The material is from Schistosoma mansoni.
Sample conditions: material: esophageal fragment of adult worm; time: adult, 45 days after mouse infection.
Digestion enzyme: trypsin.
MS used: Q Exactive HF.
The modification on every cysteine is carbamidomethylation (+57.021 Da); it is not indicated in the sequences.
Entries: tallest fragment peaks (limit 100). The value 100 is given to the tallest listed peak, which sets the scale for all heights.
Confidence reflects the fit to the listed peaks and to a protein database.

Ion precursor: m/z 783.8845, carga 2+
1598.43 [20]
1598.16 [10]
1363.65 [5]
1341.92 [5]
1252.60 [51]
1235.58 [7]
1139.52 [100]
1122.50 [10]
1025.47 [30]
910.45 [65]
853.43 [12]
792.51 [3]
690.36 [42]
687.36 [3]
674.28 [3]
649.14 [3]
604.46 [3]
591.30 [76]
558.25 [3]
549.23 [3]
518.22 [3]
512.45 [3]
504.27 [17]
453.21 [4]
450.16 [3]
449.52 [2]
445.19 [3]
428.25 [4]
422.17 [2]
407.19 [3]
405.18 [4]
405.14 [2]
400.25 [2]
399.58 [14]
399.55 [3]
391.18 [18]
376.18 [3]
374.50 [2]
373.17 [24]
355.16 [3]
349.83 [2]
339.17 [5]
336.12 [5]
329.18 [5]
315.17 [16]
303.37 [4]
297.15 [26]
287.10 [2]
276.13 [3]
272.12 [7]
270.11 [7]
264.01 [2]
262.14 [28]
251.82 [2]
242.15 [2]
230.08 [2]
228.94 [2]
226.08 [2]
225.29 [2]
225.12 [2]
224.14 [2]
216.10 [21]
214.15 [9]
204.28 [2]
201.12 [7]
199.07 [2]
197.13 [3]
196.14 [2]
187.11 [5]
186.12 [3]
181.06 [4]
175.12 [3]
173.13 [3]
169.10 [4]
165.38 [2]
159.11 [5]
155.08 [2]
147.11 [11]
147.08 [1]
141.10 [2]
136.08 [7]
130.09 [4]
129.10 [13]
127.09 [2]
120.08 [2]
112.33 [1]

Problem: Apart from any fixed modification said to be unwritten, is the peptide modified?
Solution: None.

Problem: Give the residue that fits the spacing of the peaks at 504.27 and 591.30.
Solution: The spacing comes out at 87.03. That corresponds to serine (S), residue mass 87.03.

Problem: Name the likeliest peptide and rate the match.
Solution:
#1 VSQLNDGYVSIEDK: 99%

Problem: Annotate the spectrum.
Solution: {"147.11": "y1", "262.14": "y2", "391.18": "y3", "504.27": "y4", "591.30": "y5", "690.36": "y6", "853.43": "y7", "910.45": "y8", "1025.47": "y9", "1139.52": "y10", "1252.60": "y11", "187.11": "b2", "315.17": "b3", "428.25": "b4", "129.10": "y1-H2O", "130.09": "y1-NH3", "373.17": "y3-H2O", "1122.50": "y10-NH3", "1235.58": "y11-NH3", "1363.65": "y12-NH3", "169.10": "b2-H2O", "297.15": "b3-H2O", "159.11": "a2", "400.25": "a4", "173.13": "SI-CO internal", "201.12": "SI internal", "214.15": "QL-CO internal", "216.10": "SQ internal", "230.08": "ND internal", "242.15": "QL internal", "287.10": "NDG internal", "329.18": "SQL internal", "336.12": "DGY internal", "407.19": "GYVS internal", "445.19": "SIED internal", "450.16": "NDGY internal", "136.08": "Y immonium"}